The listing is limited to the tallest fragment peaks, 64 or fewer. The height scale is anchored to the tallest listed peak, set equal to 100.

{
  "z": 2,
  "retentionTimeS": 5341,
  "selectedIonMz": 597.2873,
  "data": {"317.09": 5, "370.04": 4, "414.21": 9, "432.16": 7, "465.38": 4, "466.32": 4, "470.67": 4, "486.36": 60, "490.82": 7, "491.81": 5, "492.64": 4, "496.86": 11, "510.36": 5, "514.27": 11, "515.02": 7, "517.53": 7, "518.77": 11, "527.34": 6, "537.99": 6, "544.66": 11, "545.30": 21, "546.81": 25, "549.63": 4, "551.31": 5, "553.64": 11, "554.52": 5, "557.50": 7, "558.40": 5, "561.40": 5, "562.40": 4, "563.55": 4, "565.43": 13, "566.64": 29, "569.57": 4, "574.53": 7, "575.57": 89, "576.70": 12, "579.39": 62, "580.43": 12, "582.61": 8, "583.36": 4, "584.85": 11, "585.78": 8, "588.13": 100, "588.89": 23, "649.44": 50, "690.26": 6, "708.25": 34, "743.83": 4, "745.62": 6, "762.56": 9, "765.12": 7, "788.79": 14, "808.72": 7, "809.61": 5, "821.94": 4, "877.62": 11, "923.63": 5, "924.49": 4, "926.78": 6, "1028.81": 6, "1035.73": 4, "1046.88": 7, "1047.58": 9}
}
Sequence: (carb)-DGTDLYPEIK
Match confidence: 75%
Other contenders: other 25%
Neutral mass: 1192.560 Da
Fragment matches: 486.36: y4, 649.44: y5, 762.56: y6, 877.62: y7, 1035.73: y9, 317.09: b3, 432.16: b4, 545.30: b5, 708.25: b6, 1047.58: b9, 414.21: b4-H2O, 527.34: b5-H2O, 690.26: b6-H2O, 588.13: prec-H2O(2+)

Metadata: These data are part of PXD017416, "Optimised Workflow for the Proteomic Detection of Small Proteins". The sample analysed here came from Bacillus subtilis subsp. subtilis str. 168. The sample: strain: 168 trp+; material: cells; extract: Lys-C digest; method: LTQ Orbitrap Elite, CID. These are CID spectra. MS2 resolution: low (0.5 m/z tolerance).